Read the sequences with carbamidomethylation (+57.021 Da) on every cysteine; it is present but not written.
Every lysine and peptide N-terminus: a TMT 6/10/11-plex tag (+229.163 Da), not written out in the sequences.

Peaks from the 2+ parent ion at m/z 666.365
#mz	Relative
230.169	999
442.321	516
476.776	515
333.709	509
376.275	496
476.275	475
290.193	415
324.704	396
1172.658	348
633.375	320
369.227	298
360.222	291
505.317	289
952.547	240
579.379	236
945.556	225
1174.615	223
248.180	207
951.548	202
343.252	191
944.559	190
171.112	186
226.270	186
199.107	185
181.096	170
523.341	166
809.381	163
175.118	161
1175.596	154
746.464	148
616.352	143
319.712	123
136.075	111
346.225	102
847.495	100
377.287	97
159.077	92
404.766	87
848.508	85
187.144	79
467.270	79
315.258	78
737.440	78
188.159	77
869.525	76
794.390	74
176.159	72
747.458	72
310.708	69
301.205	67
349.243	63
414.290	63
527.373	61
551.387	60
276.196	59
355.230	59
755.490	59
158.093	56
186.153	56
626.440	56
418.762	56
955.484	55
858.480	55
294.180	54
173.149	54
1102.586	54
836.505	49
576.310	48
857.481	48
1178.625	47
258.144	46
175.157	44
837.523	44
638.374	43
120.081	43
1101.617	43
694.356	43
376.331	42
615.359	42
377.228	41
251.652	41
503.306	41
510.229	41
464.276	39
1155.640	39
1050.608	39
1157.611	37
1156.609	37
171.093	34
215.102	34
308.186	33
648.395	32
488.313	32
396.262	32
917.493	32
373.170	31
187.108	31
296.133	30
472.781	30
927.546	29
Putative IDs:
1) FSTEDFK: 0.90
Modifications: only the fixed ones
Formula: C56[13C]8H96N10[15N]2O18
Calculated monoisotopic mass: 1330.7175 Da
Matched intensity: 16%
Backbone bonds with an ion: 5 of 6
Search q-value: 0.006
Protein match: Autophagy-related protein 2 homolog B (ATG2B, Q96BY7)
Taxon: Homo sapiens
Explained peaks:
376.275 → y1+
523.341 → y2+
638.374 → y3+
955.484 → y6+
464.276 → b2+
694.356 → b4+
809.381 → b5+
349.243 → a1+
120.081 → imm. F
230.169 → whole tag

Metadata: Biological source: Homo sapiens. Sample conditions: strain: SaOS-2; material: osteosarcoma cells; tmt mix: MST4 overexpression and empty vector control, three replicates each. For digestion, trypsin was used. Note that the data were acquired on Orbitrap Fusion with HCD fragmentation.